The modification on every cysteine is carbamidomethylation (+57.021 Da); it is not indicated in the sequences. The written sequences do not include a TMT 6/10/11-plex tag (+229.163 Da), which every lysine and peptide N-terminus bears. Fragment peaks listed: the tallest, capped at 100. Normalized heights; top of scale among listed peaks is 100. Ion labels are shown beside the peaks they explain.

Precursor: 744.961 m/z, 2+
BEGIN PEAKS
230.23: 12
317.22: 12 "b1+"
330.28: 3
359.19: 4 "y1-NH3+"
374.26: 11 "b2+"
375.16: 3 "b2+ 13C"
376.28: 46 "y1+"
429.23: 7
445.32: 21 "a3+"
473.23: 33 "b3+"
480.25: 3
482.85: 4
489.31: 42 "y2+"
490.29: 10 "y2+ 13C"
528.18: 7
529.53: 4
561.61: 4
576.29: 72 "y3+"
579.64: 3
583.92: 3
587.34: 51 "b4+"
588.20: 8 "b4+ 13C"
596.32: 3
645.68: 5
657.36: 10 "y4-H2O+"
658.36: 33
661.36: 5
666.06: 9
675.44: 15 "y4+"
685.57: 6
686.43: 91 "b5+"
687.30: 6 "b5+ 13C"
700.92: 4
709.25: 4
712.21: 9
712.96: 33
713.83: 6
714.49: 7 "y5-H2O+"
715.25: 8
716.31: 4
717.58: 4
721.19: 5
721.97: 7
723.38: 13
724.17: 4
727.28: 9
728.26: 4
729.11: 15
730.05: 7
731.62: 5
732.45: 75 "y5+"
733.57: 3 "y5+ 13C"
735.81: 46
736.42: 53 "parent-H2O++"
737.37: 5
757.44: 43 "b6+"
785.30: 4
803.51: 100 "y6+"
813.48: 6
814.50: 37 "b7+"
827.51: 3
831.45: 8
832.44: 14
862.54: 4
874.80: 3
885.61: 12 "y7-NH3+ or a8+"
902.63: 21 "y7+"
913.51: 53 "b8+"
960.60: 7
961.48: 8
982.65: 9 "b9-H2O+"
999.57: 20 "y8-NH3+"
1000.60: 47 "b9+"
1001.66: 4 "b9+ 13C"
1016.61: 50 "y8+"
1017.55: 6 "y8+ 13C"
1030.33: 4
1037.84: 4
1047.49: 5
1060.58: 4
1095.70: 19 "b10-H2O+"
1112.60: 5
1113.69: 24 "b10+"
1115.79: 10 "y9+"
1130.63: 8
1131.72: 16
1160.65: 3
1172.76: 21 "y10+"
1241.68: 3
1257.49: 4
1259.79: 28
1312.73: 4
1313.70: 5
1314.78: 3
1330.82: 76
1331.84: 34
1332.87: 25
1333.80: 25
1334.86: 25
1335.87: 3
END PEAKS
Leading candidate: SGVNVAGVSLK (99%)
Modifications: only the fixed ones | Elemental formula: C60[13C]8H119N15[15N]2O19 | Share of listed intensity explained: 62% | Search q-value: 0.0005 | Order not fixed by the main ion series: none

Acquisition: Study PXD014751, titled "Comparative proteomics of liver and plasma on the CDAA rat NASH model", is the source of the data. The sample under study is from Rattus norvegicus. The sample: strain: Han Wistar (RjHan:WI); time: 12 weeks on diet; diet: CDAA and CSAA animals mixed in one TMT plex. The peptides result from digestion with trypsin. Mass spectrometer Orbitrap Fusion Lumos, fragmentation CID. MS2 resolution: low (0.5 m/z tolerance).